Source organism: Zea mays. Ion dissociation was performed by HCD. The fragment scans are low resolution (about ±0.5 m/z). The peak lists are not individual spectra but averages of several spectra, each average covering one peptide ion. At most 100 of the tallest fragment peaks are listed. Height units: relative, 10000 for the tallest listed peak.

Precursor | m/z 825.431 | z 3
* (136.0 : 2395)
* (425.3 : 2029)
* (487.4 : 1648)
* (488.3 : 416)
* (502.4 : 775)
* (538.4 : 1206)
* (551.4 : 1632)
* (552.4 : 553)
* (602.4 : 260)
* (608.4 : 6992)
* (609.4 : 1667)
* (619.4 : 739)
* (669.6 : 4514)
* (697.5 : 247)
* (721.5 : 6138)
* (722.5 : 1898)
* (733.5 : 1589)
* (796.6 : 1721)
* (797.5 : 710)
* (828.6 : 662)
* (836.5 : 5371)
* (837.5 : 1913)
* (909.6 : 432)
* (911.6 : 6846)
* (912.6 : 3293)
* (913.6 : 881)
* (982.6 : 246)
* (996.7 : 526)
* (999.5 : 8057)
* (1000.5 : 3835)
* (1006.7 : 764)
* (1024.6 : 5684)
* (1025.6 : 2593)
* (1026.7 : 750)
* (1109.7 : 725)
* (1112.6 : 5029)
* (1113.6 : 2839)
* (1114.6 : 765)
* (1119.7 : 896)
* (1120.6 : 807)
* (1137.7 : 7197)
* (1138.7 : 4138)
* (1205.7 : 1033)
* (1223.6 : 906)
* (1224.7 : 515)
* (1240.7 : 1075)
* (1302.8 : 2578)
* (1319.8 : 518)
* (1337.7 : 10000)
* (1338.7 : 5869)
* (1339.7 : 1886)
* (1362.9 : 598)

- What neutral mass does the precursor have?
  2473.271 Da, obtained as 3 × (m/z − 1.00728).

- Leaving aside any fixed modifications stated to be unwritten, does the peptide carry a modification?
  No modification to report.

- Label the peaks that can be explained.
  551.4: y5
608.4: y6
721.5: y7
836.5: y8
999.5: y9
1112.6: y10
1240.7: y11
1337.7: y12
669.6: y12(2+)
487.4: b4
796.6: b7
911.6: b8
1024.6: b9
1137.7: b10
1362.9: b12
982.6: y9-NH3
1223.6: y11-NH3
1319.8: y12-H2O
1119.7: b10-H2O
996.7: a9
1109.7: a10
136.0: imm Y
488.3: b4 M+1
552.4: y5 M+1
609.4: y6 M+1
722.5: y7 M+1
797.5: b7 M+1
837.5: y8 M+1
912.6: b8 M+1
1000.5: y9 M+1
1025.6: b9 M+1
1113.6: y10 M+1
1138.7: b10 M+1
1224.7: y11-NH3 M+1
1338.7: y12 M+1

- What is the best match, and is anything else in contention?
  KTQEPVIDILPQLYDIGSSDSR, 99%

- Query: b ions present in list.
  b4, b7, b8, b9, b10 and b12.

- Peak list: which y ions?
  y5, y6, y7, y8, y9, y10, y11 and y12.